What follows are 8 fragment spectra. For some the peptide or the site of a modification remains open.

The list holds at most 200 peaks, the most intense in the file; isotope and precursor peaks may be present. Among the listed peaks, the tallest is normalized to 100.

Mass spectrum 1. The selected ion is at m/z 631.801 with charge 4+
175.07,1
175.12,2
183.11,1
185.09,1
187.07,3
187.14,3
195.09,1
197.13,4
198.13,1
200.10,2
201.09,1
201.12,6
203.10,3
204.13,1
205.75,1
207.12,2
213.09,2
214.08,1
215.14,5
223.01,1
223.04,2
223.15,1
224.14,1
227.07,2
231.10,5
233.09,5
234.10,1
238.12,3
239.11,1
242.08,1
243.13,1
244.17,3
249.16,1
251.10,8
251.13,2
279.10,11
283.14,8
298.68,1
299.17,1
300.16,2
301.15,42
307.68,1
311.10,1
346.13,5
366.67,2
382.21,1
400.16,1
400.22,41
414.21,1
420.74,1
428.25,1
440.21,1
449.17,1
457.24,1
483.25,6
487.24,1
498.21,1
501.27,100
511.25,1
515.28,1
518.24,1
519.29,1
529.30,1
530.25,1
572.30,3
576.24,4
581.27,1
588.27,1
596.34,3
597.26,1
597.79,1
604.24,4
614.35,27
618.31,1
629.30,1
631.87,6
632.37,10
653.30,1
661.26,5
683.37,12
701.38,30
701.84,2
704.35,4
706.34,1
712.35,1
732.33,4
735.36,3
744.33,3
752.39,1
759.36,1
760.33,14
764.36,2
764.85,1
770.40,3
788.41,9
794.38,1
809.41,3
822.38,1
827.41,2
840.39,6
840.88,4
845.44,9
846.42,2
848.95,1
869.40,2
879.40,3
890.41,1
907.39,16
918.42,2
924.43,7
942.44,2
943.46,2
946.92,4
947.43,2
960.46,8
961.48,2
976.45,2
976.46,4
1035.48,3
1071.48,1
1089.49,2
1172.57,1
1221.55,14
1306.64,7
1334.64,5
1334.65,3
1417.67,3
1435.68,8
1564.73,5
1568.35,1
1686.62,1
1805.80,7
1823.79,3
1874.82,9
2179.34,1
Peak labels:
mz,ion
204.13,y2 +GK
301.15,y3 +N(-17.03)
400.22,y4 +V
501.27,y5 +T
251.13,y5 2+
614.35,y6 +L
307.68,y6 2+
701.38,y7 +S
788.41,y8 +S
845.44,y9 +G
960.46,y10 +D
1089.49,y11 +E
809.41,y16 2+
279.10,b2 +YD
604.24,b5 +STH
661.26,b6 +G
760.33,b7 +V
907.39,b8 +F
1035.48,b9 +K
518.24,b9 2+
1221.55,b11 +GE
1334.64,b12 +I
1435.68,b13 +T
1564.73,b14 +E
840.39,b15 2+ +D
1823.79,b17 +GS
283.14,y3-H2O
382.21,y4-H2O
483.25,y5-H2O
596.34,y6-H2O
298.68,y6-H2O 2+
299.17,y6-NH3 2+
683.37,y7-H2O
770.40,y8-H2O
414.21,y9-H2O 2+
1071.48,y11-H2O
449.17,b4-H2O
1417.67,b13-H2O
1805.80,b17-H2O
946.92,b18-H2O 2+
251.10,a2
576.24,a5
732.33,a7
879.40,a8
1306.64,a12
175.07,SS internal
183.11,SL-H2O internal
187.07,GE internal
187.14,IT-CO internal
195.09,HG internal
197.13,IT-H2O internal
201.12,SL internal
203.10,TE-CO internal
213.09,TE-H2O internal
215.14,IT internal
231.10,TE internal
239.11,TH internal
243.13,EI internal
300.16,GEI internal
346.13,TED internal
428.25,KGEI internal
198.13,IT-H2O internal isotope
Leading candidate: YDSTHGVFKGEITEDGSSLTVN(-17.03)GK 75%

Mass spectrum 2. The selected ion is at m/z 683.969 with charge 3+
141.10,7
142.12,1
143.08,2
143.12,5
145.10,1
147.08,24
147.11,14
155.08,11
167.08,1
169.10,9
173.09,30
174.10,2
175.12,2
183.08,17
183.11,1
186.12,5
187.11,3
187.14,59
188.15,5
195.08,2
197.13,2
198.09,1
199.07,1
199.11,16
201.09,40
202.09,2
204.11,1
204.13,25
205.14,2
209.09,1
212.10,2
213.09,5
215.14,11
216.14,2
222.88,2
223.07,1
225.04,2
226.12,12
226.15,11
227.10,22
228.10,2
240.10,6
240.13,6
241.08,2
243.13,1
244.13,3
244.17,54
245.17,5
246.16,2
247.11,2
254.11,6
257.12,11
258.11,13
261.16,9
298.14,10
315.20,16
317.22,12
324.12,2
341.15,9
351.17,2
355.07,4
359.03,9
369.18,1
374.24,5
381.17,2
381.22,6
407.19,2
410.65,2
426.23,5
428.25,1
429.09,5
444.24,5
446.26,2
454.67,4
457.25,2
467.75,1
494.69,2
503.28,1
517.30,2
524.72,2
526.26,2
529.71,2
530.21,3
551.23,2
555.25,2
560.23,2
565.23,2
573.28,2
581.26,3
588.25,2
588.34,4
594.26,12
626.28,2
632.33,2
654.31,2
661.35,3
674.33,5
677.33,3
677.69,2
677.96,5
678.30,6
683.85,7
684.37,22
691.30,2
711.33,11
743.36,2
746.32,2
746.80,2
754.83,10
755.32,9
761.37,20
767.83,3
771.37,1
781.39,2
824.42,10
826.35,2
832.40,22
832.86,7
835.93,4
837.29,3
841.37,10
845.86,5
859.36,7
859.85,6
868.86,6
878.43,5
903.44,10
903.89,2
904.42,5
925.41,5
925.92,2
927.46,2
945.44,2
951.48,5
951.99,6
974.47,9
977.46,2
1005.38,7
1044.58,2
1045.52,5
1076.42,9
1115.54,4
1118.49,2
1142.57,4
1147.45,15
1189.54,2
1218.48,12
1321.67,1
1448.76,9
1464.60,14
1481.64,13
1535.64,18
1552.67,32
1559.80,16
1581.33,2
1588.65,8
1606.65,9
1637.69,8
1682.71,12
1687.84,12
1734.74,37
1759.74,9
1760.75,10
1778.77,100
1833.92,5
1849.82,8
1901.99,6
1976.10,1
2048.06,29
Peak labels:
mz,ion
147.11,y1 +K
244.17,y2 +P
315.20,y3 +A
444.24,y4 +E
573.28,y5 +E
674.33,y6 +T
761.37,y7 +S
832.40,y8 +A
903.44,y9 +A
974.47,y10 +A
1045.52,y11 +A
1142.57,y12 +P
1481.64,y15 +TE(+37.95)A
1552.67,y16 +A
841.37,y17 2+ +E
1778.77,y18 +P
1849.82,y19 +A
925.41,y19 2+
201.09,b2 +EA
369.18,b4 +AP
837.29,b8
1005.38,b10 +AP
1076.42,b11 +A
1147.45,b12 +A
1218.48,b13 +A
1606.65,b17
226.15,y2-H2O
426.23,y4-H2O
743.36,y7-H2O
1464.60,y15-NH3
1535.64,y16-NH3
767.83,y16-H2O 2+
832.86,y17-NH3 2+
183.08,b2-H2O
254.11,b3-H2O
351.17,b4-H2O
1588.65,b17-H2O
173.09,a2
677.96,precursor-H2O 3+
141.10,AP-CO internal
143.08,AA internal
169.10,AP internal
199.11,PE-CO internal
209.09,PE-H2O internal
227.10,PE internal
240.13,AAP internal
298.14,APE internal
174.10,a2 isotope
202.09,b2 isotope
245.17,y2 isotope
678.30,precursor-H2O 3+ isotope
Leading candidate: EAAPEATEAPAAAASTEEAPK + a calcium ion in place of two protons (+37.947 Da) (site open) 90%

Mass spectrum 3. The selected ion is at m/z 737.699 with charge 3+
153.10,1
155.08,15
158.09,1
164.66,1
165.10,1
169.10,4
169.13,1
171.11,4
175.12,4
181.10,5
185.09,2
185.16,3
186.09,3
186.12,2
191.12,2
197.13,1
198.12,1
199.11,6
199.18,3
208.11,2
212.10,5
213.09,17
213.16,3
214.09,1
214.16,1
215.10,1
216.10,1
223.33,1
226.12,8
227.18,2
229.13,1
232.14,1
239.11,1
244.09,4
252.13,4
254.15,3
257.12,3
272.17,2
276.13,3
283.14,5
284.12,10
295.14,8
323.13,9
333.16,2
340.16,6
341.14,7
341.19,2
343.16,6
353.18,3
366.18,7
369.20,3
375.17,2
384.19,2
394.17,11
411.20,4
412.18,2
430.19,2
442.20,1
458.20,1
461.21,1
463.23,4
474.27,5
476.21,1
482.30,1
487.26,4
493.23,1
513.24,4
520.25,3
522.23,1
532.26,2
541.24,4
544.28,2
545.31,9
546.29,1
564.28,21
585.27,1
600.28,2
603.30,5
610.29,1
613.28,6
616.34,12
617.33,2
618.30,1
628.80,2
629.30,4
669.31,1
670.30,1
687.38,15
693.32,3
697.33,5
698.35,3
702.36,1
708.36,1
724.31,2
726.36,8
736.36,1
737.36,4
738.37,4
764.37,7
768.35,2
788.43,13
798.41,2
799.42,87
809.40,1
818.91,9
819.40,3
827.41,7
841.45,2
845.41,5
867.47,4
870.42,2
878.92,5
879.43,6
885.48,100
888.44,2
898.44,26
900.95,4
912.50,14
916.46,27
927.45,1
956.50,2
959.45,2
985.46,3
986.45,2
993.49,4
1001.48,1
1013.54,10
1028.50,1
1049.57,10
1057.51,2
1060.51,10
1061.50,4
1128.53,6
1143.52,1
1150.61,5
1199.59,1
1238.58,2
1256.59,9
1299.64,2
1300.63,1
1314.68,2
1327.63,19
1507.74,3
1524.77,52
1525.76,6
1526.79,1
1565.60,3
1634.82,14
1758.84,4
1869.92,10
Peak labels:
mz,ion
175.12,y1 +R
232.14,y2 +G
369.20,y3 +H
532.26,y4 +Y
603.30,y5 +A
702.36,y6 +V
799.42,y7 +P
912.50,y8 +L
1049.57,y9 +H
1150.61,y10 +T
1524.77,y13 +PNY
827.41,y14 2+ +Q(+0.98)
900.95,y15 2+ +F
993.49,y17 2+ +NA
155.08,b2 +GP
226.12,b3 +A
340.16,b4 +N
411.20,b5 +A
158.09,y1-NH3
1507.74,y13-NH3
927.45,y16-H2O 2+
208.11,b3-H2O
323.13,b4-NH3
394.17,b5-NH3
541.24,b6-NH3
198.12,a3
257.12,ANA internal
283.14,PAN internal
333.16,NAF internal
341.14,Q(+0.98)PN internal
375.17,PNY internal
476.21,PNYT internal
613.28,PNYTH internal
726.36,PNYTHL internal
Leading candidate: GPANAFQ(+0.98)PNYTHLPVAYHGR 65% or GPANAFQPN(+0.98)YTHLPVAYHGR 30%

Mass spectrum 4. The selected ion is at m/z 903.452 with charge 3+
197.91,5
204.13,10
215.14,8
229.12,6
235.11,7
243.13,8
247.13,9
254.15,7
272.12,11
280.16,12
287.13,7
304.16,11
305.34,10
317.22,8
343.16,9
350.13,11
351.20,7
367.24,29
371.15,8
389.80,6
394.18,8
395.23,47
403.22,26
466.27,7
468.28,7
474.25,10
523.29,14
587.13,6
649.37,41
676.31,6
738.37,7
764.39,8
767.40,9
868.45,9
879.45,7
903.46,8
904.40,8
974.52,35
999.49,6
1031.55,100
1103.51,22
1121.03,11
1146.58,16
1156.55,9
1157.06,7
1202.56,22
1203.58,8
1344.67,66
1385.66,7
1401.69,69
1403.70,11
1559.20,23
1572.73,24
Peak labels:
mz,ion
304.16,y2 +ER
403.22,y3 +V
649.37,y5 +FV
764.39,y6 +D
974.52,y8 +PL
1031.55,y9 +G
1146.58,y10 +D
1344.67,y12 +PT
1401.69,y13 +G
235.11,b2 +YA
350.13,b3 +D
287.13,y2-NH3
215.14,IT internal
229.12,LD internal
254.15,VGP internal
468.28,PLSAV internal
Leading candidate: YADWSITPLSAVGPTDGPLDFVVER isolated at M+3 90%
Order not shown by the fragments: Y1-A2, W4-V12, P14-T15, P18-L19, F21-V22, E24-R25

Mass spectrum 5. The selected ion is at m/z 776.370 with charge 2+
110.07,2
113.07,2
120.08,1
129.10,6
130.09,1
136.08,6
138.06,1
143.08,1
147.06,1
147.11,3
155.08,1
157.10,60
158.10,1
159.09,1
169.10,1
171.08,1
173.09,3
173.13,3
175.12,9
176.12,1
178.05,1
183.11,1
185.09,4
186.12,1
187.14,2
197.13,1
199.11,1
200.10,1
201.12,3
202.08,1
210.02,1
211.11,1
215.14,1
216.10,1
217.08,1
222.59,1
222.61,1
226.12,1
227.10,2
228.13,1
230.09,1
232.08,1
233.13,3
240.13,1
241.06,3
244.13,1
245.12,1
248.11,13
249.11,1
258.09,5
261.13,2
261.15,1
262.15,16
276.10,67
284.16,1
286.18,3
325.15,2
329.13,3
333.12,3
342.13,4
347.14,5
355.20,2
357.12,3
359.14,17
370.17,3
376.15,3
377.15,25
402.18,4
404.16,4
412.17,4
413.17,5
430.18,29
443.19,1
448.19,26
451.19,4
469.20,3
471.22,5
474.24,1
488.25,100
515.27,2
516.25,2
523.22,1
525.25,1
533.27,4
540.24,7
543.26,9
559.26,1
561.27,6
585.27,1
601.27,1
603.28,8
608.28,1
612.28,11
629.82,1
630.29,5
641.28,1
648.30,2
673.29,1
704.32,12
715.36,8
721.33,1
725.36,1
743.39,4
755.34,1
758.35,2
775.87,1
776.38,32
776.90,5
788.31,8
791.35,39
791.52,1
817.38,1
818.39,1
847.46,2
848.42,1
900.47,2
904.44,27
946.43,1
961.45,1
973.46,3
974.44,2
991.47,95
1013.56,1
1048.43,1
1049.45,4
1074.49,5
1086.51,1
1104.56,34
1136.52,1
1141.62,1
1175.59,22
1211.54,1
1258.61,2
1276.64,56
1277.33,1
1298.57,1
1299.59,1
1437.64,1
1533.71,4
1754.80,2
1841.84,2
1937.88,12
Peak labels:
mz,ion
175.12,y1 +R
262.15,y2 +S
488.25,y4 +PE
603.28,y5 +D
704.32,y6 +T
791.35,y7 +S
904.44,y8 +L
991.47,y9 +S
1104.56,y10 +I
1175.59,y11 +A
1276.64,y12 +T
276.10,b2 +(+43.01)-TM
377.15,b3 +T
448.19,b4 +A
561.27,b5 +I
648.30,b6 +S
848.42,b8 +LS
471.22,y4-NH3
585.27,y5-H2O
973.46,y9-H2O
974.44,y9-NH3
629.82,y12-H2O 2+
258.09,b2-H2O
359.14,b3-H2O
430.18,b4-H2O
543.26,b5-H2O
630.29,b6-H2O
248.11,a2
533.27,a5
155.08,TA-H2O internal
173.09,TA internal
173.13,IS-CO internal
183.11,IS-H2O internal
199.11,PE-CO internal
201.12,IS internal
217.08,TD internal
227.10,PE internal
286.18,TAI internal
342.13,DPE internal
176.12,y1 isotope
249.11,a2 isotope
Leading candidate: (+43.01)-TMTAISLSTDPESR 60%

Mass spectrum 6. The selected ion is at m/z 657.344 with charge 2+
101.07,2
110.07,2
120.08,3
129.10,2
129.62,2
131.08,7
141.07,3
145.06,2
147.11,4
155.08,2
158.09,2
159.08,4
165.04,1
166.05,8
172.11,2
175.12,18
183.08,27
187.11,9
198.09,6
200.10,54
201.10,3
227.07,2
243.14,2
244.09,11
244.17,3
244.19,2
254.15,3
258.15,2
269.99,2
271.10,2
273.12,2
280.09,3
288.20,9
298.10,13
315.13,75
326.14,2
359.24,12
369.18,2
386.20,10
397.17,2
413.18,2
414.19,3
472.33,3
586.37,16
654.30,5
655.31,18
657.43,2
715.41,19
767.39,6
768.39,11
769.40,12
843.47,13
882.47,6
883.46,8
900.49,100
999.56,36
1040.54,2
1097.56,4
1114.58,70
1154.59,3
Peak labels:
mz,ion
175.12,y1 +R
288.20,y2 +I
359.24,y3 +A
472.33,y4 +L
586.37,y5 +N
715.41,y6 +E
843.47,y7 +Q
900.49,y8 +G
999.56,y9 +V
1114.58,y10 +D
200.10,b2 +AQ
315.13,b3 +D
414.19,b4 +V
158.09,y1-NH3
882.47,y8-H2O
883.46,y8-NH3
1097.56,y10-NH3
183.08,b2-NH3
298.10,b3-NH3
397.17,b4-NH3
172.11,a2
386.20,a4
244.09,QD internal
101.07,imm(Q)
201.10,b2 isotope
Leading candidate: AQDVGQENLAIR 99%
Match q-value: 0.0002; Order not shown by the fragments: A1-Q2

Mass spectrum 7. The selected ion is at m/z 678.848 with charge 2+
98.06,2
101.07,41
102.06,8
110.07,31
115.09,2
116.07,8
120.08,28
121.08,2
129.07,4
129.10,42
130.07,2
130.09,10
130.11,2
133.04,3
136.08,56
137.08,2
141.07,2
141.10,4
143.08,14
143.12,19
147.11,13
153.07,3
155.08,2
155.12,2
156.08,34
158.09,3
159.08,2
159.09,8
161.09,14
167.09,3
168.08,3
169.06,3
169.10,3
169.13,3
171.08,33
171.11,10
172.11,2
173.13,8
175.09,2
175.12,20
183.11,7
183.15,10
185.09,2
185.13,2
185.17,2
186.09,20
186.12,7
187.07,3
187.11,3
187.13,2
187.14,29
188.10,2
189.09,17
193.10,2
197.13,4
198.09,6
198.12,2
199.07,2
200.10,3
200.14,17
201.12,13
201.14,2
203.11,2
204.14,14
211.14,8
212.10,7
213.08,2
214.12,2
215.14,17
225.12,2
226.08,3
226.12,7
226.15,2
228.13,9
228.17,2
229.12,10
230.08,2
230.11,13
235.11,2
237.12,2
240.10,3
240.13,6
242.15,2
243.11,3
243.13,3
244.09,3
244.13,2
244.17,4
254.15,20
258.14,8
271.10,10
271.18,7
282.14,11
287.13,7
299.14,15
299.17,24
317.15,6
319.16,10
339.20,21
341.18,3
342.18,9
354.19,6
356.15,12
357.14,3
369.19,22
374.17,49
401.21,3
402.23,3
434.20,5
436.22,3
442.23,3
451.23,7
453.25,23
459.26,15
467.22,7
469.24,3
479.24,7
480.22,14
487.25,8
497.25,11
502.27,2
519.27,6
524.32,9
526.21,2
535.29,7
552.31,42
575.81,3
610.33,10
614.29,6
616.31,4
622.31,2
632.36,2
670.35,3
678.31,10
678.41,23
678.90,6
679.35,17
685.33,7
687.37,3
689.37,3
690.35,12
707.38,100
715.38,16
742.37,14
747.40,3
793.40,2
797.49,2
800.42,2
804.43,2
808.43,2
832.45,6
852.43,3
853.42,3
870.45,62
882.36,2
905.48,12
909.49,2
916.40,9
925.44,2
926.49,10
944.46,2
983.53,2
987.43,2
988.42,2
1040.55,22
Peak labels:
mz,ion
156.08,y1 +H
369.19,y3 +NV
497.25,y4 +Q
610.33,y5 +L
707.38,y6 +P
354.19,y6 2+
870.45,y7 +Y
983.53,y8 +I
1040.55,y9 +G
189.09,b2 +ST
317.15,b3 +Q
374.17,b4 +G
487.25,b5 +I
479.24,y4-H2O
480.22,y4-NH3
690.35,y6-NH3
853.42,y7-NH3
171.08,b2-H2O
299.14,b3-H2O
356.15,b4-H2O
357.14,b4-NH3
469.24,b5-H2O
161.09,a2
459.26,a5
287.13,TQG internal
299.17,QGI internal
339.20,PLQ internal
342.18,QNV internal
453.25,PLQN internal
502.27,YPLQ internal
552.31,PLQNV internal
101.07,imm(Q)
110.07,imm(H)
136.08,imm(Y)
137.08,imm(Y) isotope
Leading candidate: STQGIYPLQNVH 99%
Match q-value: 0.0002; Order not shown by the fragments: S1-T2, N10-V11

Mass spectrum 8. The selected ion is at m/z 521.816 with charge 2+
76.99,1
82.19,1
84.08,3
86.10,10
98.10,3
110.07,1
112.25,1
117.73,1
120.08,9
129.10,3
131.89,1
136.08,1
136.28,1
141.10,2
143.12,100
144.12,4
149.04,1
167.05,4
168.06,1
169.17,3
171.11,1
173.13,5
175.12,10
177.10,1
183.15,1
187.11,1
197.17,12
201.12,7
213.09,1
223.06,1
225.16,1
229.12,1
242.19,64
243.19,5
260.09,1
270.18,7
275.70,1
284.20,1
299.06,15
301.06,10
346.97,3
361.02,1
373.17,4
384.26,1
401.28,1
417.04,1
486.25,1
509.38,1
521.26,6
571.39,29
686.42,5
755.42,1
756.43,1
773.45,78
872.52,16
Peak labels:
mz,ion
175.12,y1 +R
401.28,y3 +II
571.39,y5 +GL
686.42,y6 +D
773.45,y7 +S
872.52,y8 +V
171.11,b1 +(+57.02)-L
270.18,b2 +V
384.26,y3-NH3
756.43,y7-NH3
143.12,a1
242.19,a2
187.11,VS internal
260.09,SDG internal
284.20,GLI internal
373.17,SDGL internal
86.10,imm(L/I)
144.12,a1 isotope
243.19,a2 isotope
Leading candidate: (+57.02)-LVSDGLIIR 90%
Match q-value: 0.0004; Order not shown by the fragments: G5-L6

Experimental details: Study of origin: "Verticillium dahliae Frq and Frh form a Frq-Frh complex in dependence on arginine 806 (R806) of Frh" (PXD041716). Source species: Verticillium dahliae JR2. The study tests whether the clock proteins Frq and Frh of the plant pathogenic fungus Verticillium dahliae form a complex, and whether this depends on arginine 806 of Frh. GFP pull-downs from strains expressing Frh-GFP or Frh(R806H)-GFP were compared with a wild-type control carrying free GFP, in three biological replicates. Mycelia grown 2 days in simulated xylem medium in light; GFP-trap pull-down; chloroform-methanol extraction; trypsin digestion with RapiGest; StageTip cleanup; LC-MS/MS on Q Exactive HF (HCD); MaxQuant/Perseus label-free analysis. Peptides were generated by digestion with trypsin. Acquired on Q Exactive HF. Peaks come from MaxQuant's processed lists, in which most multiply charged fragments are given as 1+.